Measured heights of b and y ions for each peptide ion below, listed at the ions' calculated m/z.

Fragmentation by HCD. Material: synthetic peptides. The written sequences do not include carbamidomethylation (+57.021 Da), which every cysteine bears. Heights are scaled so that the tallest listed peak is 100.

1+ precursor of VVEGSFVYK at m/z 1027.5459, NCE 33
147.113 (18)[y1] 199.144 (31)[b2] 310.176 (81)[y2] 328.187 (15)[b3] 385.208 (15)[b4] 409.245 (55)[y3] 472.240 (39)[b5] 556.313 (44)[y4]
619.309 (100)[b6] 643.345 (18)[y5] 700.366 (77)[y6] 718.377 (29)[b7] 829.409 (53)[y7] 881.440 (6)[b8] 928.477 (11)[y8]

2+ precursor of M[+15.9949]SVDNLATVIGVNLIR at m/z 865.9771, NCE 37
175.119 (31)[y1] 235.075 (37)[b2] 288.203 (7)[y2] 334.143 (33)[b3] 401.287 (6)[y3] 449.170 (17)[b4] 515.330 (16)[y4] 563.213 (6)[b5]
614.398 (6)[y5] 671.420 (55)[y6] 676.297 (8)[b6] 747.334 (1)[b7] 784.504 (53)[y7] 883.572 (34)[y8] 984.620 (69)[y9] 1055.657 (100)[y10]
1168.741 (23)[y11] 1282.784 (19)[y12] 1397.811 (29)[y13] 1496.880 (5)[y14] 1583.911 (2)[y15]

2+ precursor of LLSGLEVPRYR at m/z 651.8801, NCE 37
175.119 (80)[y1] 227.175 (83)[b2] 314.207 (11)[b3] 338.182 (19)[y2] 345.706 (67)[y5 2+] 371.229 (25)[b4] 410.227 (7)[y6 2+] 466.769 (11)[y7 2+]
484.313 (5)[b5] 494.283 (4)[y3] 495.280 (28)[y8 2+] 538.796 (100)[y9 2+] 591.336 (61)[y4] 595.338 (89)[y10 2+] 613.356 (8)[b6] 690.405 (36)[y5]
712.424 (3)[b7] 819.447 (27)[y6] 932.531 (8)[y7] 965.578 (8)[b9] 989.553 (20)[y8] 1076.585 (63)[y9] 1128.641 (6)[b10] 1189.669 (7)[y10]

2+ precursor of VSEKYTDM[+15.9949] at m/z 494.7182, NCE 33
166.053 (31)[y1] 187.108 (21)[b2] 281.080 (22)[y2] 382.128 (13)[y3] 545.191 (21)[y4] 673.286 (31)[y5] 708.356 (5)[b6] 802.329 (33)[y6]
823.383 (6)[b7] 889.361 (100)[y7]